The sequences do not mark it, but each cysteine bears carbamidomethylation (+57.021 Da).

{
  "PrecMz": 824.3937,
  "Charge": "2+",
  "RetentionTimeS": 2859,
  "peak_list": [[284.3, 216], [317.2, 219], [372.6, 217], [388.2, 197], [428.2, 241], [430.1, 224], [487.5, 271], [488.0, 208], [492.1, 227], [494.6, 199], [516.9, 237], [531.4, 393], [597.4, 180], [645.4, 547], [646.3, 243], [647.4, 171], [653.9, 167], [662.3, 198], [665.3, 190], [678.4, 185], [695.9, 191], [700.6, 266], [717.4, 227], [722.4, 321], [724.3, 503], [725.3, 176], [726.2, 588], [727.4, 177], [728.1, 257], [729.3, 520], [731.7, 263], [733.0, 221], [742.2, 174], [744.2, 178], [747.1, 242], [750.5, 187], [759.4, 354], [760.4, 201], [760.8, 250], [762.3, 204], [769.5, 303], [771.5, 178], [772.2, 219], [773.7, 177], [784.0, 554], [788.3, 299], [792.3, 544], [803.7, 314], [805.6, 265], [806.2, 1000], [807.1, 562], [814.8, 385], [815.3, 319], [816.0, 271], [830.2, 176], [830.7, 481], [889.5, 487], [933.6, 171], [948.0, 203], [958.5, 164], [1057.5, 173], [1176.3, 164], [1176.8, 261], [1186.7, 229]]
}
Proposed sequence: SLTCGGGNAANSAVAAAR (99%)
Modifications: only the fixed ones
Chemical formula: C64H110N24O25S
Precursor error: -4.0 ppm
Share of listed intensity explained: 24%
Bond coverage: 7 of 17
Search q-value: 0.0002
Protein match: Carbohydrate kinase PfkB domain-containing protein (AB1Y20_010671, A0AB34IQC9)
Position in protein: 388-405
Species: Prymnesium parvum
Ion assignments: 317.2 is y3; 388.2 is y4; 487.5 is y5; 645.4 is y7; 759.4 is y8; 830.7 is y9; 1186.7 is y14; 889.5 is b10; 284.3 is b3-H2O; 729.3 is b8-H2O; 815.3 is precursor-H2O++; 646.3 is y7 isotope; 760.4 is y8 isotope

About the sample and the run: The sample derives from Prymnesium parvum. Sample details: strain: 12B1; material: lyophilized cell pellet; extract: tryptic peptides (urea/SDS lysate). The digesting enzyme was trypsin. Acquired on Orbitrap Fusion with CID. Fragment masses are of low resolution, good to about 0.5 m/z.